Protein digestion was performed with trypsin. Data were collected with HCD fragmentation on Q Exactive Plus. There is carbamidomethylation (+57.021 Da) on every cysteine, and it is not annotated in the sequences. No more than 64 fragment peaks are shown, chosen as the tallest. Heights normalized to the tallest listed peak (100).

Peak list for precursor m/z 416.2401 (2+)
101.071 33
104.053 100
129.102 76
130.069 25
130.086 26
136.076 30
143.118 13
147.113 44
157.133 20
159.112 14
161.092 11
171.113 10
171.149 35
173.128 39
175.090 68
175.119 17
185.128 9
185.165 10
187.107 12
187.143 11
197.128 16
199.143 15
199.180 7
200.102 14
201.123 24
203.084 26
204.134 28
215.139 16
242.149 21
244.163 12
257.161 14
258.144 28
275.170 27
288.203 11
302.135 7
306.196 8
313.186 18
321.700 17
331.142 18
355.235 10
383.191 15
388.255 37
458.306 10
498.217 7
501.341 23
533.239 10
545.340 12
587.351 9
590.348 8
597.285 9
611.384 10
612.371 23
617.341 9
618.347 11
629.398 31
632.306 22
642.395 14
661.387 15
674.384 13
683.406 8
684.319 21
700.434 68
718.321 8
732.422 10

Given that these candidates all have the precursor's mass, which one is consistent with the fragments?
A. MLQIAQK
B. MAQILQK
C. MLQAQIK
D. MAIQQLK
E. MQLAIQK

Option B.

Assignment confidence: near certain, 99%
What each peak is: 104.05 (imm. M), 129.10 (y1-H2O), 700.43 (y6), 175.09 (a2), 147.11 (y1), 388.26 (y3), 101.07 (imm. Q), 629.40 (y5), 258.14 (y2-NH3), 275.17 (y2), 130.09 (y1-NH3), 203.08 (b2), 612.37 (y5-NH3), 501.34 (y4), 331.14 (b3), 313.19 (int(AQI)), 257.16 (y2-H2O), 355.24 (int(QIL)), 683.41 (y6-NH3)